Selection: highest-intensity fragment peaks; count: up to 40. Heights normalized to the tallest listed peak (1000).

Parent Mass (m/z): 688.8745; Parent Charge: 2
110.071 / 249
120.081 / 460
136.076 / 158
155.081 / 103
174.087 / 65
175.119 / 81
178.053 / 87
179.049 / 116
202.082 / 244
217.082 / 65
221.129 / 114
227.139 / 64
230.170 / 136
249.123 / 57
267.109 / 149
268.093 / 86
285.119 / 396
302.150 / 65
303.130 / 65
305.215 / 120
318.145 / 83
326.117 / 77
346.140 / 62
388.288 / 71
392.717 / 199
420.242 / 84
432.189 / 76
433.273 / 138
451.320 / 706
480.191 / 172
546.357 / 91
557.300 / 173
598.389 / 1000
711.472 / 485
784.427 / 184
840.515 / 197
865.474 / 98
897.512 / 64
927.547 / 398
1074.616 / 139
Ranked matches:
1. NSTFSELFK[+304.2071]	99%
Formula: C57[13C]7H98N12[15N]2O19
Matched intensity: 62%
Cleavages seen: 7 of 8
Neutral mass: 1375.734 Da
Annotated peaks: [(120.081, "Imm-F"), (174.087, "a2+"), (202.082, "b2+"), (217.082, "int. SE"), (221.129, "int. TF-CO"), (249.123, "int. TF"), (285.119, "b3-H2O+"), (303.130, "b3+"), (305.215, "tag ion"), (432.189, "b4-H2O+"), (451.320, "y1+"), (598.389, "y2+"), (711.472, "y3+"), (840.515, "y4+"), (927.547, "y5+"), (1074.616, "y6+")]

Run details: The study covers Acyrthosiphon pisum and Mus musculus. Cleavage enzyme: trypsin. Fragmentation: HCD.